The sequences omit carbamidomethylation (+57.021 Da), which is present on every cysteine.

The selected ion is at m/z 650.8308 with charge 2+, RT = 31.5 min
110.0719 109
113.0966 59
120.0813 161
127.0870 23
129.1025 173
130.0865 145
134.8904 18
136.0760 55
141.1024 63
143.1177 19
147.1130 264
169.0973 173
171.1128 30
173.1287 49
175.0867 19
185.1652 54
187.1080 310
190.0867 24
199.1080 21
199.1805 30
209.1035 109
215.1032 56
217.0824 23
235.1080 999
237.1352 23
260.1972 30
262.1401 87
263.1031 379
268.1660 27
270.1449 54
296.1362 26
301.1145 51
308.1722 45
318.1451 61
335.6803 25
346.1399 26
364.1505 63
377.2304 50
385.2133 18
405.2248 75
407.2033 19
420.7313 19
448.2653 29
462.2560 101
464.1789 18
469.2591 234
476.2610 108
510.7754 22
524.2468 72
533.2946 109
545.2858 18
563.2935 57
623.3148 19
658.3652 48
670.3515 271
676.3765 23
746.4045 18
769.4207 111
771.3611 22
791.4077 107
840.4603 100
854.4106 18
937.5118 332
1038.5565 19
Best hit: DFTPAVHASLDK
Conf.: 0.99
Close rivals: none close
Modified residues: none | Mass error: +0.9 ppm | Explained intensity: 78% | Cleavages seen: 9 of 11 | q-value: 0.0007 | Residues the ladder does not order: D1-F2, S9-L10
Interpreted peaks:
- Imm-H, 110.0719
- Imm-F, 120.0813
- y1-H2O, 129.1025
- y1-NH3, 130.0865
- internal PA-CO, 141.1024
- internal AV-CO, 143.1177
- y1, 147.1130
- internal PA, 169.0973
- internal AV, 171.1128
- internal TP, 199.1080
- internal HA, 209.1035
- a2, 235.1080
- internal VH, 237.1352
- y2, 262.1401
- b2, 263.1031
- internal PAV, 268.1660
- internal TPA, 270.1449
- internal HAS, 296.1362
- internal AVH, 308.1722
- y6²⁺, 335.6803
- b3-H2O, 346.1399
- b3, 364.1505
- y7²⁺, 385.2133
- internal PAVH, 405.2248
- y8²⁺, 420.7313
- y4, 462.2560
- y9²⁺, 469.2591
- internal PAVHA, 476.2610
- y10-H2O²⁺, 510.7754
- y5, 533.2946
- internal PAVHAS, 563.2935
- y6, 670.3515
- y7, 769.4207
- y8, 840.4603
- y9, 937.5118
- y10, 1038.5565

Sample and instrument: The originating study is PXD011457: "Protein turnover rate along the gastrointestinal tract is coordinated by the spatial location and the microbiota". Sample from Mus musculus. Epithelial cells were lysed in boiling SDS buffer, digested with LysC by FASP and fractionated by SAX into pH fractions. Mucus samples were prepared by FASP with guanidinium chloride. Analysis was by nanoLC-MS/MS on a Q Exactive. Conditions of this sample: treatment: germ-free. Ion dissociation was performed by HCD.